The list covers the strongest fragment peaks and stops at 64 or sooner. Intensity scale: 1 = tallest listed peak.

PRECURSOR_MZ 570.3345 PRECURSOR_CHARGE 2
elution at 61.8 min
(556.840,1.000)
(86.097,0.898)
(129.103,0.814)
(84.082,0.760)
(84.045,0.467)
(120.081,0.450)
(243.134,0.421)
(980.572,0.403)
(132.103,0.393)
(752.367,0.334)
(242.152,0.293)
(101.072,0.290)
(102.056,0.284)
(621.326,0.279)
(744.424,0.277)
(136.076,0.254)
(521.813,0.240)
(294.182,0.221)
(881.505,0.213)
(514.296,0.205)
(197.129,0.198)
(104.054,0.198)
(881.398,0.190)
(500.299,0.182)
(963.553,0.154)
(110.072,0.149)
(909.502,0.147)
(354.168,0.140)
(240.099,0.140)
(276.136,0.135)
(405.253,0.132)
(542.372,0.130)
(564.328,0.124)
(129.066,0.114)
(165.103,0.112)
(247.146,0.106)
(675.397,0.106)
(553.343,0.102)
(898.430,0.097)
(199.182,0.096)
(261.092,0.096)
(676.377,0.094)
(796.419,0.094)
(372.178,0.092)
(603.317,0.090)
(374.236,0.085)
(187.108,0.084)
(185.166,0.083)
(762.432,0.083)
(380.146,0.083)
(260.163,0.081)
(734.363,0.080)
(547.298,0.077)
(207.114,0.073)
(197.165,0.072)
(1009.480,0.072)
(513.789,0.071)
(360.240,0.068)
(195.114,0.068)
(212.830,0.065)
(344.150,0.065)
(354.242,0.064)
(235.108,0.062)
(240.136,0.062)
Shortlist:
1) RYLNKSFVL: highly likely
Monoisotopic mass: 1138.6499 Da | Matched intensity: 28% | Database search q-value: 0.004 | Order not shown by the fragments: R1-N4
Annotated peaks:
(556.840,1.000) (unknown)
(86.097,0.898) (L/I immonium)
(129.103,0.814) (unknown)
(84.082,0.760) (K-17 immonium)
(84.045,0.467) (unknown)
(120.081,0.450) (F immonium)
(243.134,0.421) (unknown)
(980.572,0.403) (unknown)
(132.103,0.393) (y(1))
(752.367,0.334) (unknown)
(242.152,0.293) (unknown)
(101.072,0.290) (unknown)
(102.056,0.284) (unknown)
(621.326,0.279) (unknown)
(744.424,0.277) (b(6)-18)
(136.076,0.254) (Y immonium)
(521.813,0.240) (unknown)
(294.182,0.221) (unknown)
(881.505,0.213) (a(7))
(514.296,0.205) (unknown)
(197.129,0.198) (unknown)
(104.054,0.198) (unknown)
(881.398,0.190) (unknown)
(500.299,0.182) (unknown)
(963.553,0.154) (unknown)
(110.072,0.149) (unknown)
(909.502,0.147) (b(7))
(354.168,0.140) (unknown)
(240.099,0.140) (unknown)
(276.136,0.135) (unknown)
(405.253,0.132) (unknown)
(542.372,0.130) (unknown)
(564.328,0.124) (unknown)
(129.066,0.114) (unknown)
(165.103,0.112) (unknown)
(247.146,0.106) (unknown)
(675.397,0.106) (b(5))
(553.343,0.102) (unknown)
(898.430,0.097) (unknown)
(199.182,0.096) (unknown)
(261.092,0.096) (unknown)
(676.377,0.094) (unknown)
(796.419,0.094) (unknown)
(372.178,0.092) (unknown)
(603.317,0.090) (unknown)
(374.236,0.085) (unknown)
(187.108,0.084) (unknown)
(185.166,0.083) (unknown)
(762.432,0.083) (b(6))
(380.146,0.083) (unknown)
(260.163,0.081) (unknown)
(734.363,0.080) (unknown)
(547.298,0.077) (b(4))
(207.114,0.073) (unknown)
(197.165,0.072) (unknown)
(1009.480,0.072) (unknown)
(513.789,0.071) (unknown)
(360.240,0.068) (unknown)
(195.114,0.068) (unknown)
(212.830,0.065) (unknown)
(344.150,0.065) (unknown)
(354.242,0.064) (unknown)
(235.108,0.062) (unknown)
(240.136,0.062) (unknown)

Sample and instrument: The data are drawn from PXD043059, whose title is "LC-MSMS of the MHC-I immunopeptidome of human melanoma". The sample comes from Homo sapiens. Experimental condition: extract: MHC class I immunoprecipitated peptides. There was no protease digestion in this experiment. What were the spectra measured on? orbitrap.